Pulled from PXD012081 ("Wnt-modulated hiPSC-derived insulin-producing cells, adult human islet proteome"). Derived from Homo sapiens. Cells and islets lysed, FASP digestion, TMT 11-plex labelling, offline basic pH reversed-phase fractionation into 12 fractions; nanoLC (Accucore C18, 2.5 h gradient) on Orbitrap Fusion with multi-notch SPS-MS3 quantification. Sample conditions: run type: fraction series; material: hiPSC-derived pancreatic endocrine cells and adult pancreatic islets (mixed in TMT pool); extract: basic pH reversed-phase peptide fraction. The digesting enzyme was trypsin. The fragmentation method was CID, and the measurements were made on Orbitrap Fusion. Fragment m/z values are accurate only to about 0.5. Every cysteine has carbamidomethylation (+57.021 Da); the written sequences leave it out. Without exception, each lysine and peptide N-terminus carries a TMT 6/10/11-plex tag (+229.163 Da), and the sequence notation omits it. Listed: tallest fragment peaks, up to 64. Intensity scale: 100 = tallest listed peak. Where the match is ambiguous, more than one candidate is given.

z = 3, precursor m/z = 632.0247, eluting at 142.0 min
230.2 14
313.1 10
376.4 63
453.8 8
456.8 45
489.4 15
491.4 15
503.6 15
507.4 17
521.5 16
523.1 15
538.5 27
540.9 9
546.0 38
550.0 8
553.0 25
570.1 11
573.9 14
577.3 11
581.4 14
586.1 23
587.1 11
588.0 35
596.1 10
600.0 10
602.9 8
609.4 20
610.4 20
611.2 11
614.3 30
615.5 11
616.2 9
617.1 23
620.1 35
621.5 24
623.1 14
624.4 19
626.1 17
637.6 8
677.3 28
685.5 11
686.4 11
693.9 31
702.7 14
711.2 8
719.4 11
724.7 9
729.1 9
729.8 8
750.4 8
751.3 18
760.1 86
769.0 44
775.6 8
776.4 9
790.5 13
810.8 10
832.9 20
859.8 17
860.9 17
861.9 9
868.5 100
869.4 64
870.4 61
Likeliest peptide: LLASAN(+0.98)LEEVTM(+15.99)K
Estimated confidence: 85%
Also possible: other (15%)
Mods: deamidation on N6 and oxidation on M12
Calculated monoisotopic mass: 1893.0535 Da
Share of listed intensity explained: 19%
Bonds covered: 7 of 12
Ion assignments:
376.4 → y1
491.4 → y6^2+
614.3 → b4
615.5 → b4 isotope
624.4 → y3
685.5 → b5
686.4 → b11^2+
760.1 → b12^2+
776.4 → y12^2+